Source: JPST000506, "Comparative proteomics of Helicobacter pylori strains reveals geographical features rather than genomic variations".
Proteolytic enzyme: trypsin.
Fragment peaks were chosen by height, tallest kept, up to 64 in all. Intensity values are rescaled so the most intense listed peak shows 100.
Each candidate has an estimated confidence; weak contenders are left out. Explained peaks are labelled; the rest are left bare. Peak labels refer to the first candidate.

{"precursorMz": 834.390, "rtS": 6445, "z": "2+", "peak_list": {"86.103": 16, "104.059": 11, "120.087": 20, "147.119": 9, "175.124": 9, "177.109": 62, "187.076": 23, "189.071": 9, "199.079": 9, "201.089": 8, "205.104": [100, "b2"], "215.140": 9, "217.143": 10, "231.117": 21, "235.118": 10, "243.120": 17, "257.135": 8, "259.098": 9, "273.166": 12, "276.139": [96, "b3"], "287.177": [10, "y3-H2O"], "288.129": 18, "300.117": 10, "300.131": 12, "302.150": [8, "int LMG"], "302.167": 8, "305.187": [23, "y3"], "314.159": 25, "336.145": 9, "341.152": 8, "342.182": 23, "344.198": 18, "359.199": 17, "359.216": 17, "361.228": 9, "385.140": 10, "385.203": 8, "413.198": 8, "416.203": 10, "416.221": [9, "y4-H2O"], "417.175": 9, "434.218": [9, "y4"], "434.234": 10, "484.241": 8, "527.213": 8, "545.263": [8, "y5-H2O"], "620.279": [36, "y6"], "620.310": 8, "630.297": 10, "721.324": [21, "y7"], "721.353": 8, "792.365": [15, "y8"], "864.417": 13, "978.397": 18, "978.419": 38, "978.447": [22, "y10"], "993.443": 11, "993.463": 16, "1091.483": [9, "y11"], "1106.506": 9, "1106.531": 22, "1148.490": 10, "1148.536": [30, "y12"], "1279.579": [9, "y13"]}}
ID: GFALMGIGEATGEESAK
Match probability: 99%
Alternatives: n/a
Elemental formula: C71H114N18O26S | Calculated monoisotopic mass: 1666.7872 Da | Share of listed intensity explained: 37% | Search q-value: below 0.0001 | Protein match: Cell division protein FtsZ (ftsZ, P56097) | Protein's organism: Helicobacter pylori | Neutral mass: 1666.765 Da